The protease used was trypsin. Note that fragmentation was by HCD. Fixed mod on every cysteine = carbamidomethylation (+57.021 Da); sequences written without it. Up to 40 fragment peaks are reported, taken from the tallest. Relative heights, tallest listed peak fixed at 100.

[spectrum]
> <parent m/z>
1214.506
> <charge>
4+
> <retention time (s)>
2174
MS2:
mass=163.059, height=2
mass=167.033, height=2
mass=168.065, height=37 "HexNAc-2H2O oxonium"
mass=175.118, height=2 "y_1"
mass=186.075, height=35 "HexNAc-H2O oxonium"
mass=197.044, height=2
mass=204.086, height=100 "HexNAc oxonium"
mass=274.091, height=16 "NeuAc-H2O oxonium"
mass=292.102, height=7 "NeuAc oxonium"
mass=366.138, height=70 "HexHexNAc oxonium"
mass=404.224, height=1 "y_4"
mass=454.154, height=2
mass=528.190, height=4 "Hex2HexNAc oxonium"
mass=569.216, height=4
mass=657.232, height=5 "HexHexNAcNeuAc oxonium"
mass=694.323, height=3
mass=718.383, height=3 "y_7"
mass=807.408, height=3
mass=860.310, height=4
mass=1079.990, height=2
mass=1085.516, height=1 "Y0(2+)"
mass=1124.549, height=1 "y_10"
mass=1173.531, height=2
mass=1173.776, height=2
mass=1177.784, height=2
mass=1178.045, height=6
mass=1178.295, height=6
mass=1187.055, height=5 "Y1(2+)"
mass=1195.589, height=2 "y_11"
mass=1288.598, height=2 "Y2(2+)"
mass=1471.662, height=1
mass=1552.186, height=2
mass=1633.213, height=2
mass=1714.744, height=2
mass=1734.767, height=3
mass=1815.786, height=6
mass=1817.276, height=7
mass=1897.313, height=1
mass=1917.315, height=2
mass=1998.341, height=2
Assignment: ITPNNN[Glycan:HexNAc7Hex6NeuAc1]GTYACFVSNLATGR, strong, 90%
Mods: an N-glycan of composition HexNAc7Hex6NeuAc1 on N6
Calculated monoisotopic mass: 4853.9953 Da
Matched intensity: 80%
Bonds covered: 5 of 19
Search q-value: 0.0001
Stretches of unproven order: I1-Y9, C11-V13, S14-L16, A17-G19